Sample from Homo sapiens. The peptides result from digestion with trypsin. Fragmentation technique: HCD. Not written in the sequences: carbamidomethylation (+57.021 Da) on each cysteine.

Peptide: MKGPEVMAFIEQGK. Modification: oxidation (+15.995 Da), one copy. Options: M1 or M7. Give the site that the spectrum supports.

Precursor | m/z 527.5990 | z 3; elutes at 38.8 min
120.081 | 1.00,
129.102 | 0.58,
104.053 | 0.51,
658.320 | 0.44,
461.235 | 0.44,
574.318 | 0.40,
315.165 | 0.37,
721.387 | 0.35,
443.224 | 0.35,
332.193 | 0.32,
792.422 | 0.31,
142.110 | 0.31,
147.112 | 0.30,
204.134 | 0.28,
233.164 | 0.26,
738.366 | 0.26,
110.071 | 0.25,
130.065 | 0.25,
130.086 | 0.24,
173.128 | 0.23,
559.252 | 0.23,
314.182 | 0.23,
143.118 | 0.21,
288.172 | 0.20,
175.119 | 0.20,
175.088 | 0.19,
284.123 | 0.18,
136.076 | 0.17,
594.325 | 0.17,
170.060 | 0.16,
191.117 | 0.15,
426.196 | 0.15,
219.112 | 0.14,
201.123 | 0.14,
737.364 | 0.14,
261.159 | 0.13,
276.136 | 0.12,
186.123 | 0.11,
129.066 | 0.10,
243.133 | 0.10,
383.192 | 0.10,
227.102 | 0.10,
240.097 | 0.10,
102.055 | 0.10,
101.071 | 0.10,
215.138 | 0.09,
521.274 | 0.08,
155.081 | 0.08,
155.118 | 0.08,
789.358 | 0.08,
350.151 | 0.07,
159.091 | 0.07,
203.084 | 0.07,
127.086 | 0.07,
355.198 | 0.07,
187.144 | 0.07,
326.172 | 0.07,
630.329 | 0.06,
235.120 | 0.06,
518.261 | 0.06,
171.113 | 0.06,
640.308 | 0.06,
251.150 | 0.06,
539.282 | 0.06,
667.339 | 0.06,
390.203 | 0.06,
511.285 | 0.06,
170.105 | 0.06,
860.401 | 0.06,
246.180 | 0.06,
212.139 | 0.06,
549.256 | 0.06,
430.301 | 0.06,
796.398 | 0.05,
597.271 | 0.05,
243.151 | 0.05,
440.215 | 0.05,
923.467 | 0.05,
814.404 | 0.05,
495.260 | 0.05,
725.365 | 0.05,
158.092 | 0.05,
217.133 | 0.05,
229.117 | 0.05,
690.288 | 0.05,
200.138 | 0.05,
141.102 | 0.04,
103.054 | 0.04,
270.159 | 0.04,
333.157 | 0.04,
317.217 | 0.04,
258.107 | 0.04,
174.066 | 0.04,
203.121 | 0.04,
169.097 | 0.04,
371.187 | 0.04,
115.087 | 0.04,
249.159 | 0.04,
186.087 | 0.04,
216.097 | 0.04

The site of modification is M1; the peptide is M(ox)KGPEVMAFIEQGK. A modification at M1 accounts for b2 at 276.136, b5 at 559.252 and b6 at 658.320, whereas one at M7 does not.

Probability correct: 99%
Peak annotations:
101.07,Q immonium
102.06,E immonium
104.05,M immonium
120.08,F immonium
127.09,int GP-CO
129.10,y1-H2O
130.09,y1-NH3
147.11,y1
155.08,int GP
158.09,int QG-CO
175.09,int MA-CO
186.09,int QG
186.12,y2-H2O
191.12,int AF-CO
201.12,int EV-CO
203.08,int MA
204.13,y2
212.14,b2-CH4SO
215.14,int IE-CO
219.11,int AF
227.10,int PE
229.12,int EV
233.16,int FI-CO
240.10,int EQ-H2O
243.13,int IE
258.11,int EQ
261.16,int FI
276.14,b2
284.12,int GPE
314.18,y3-H2O
315.17,y3-NH3
326.17,int PEV
332.19,y3
333.16,b3
350.15,int MAF
383.19,int GPEV
390.20,int FIE
443.22,y4-H2O
461.24,y4
518.26,int FIEQ
559.25,b5
574.32,y5
594.33,b6-CH4SO
630.33,a6
640.31,b6-H2O
658.32,b6
721.39,y6
725.37,b7-CH4SO
789.36,b7
792.42,y7
796.40,b8-CH4SO
860.40,b8
923.47,y8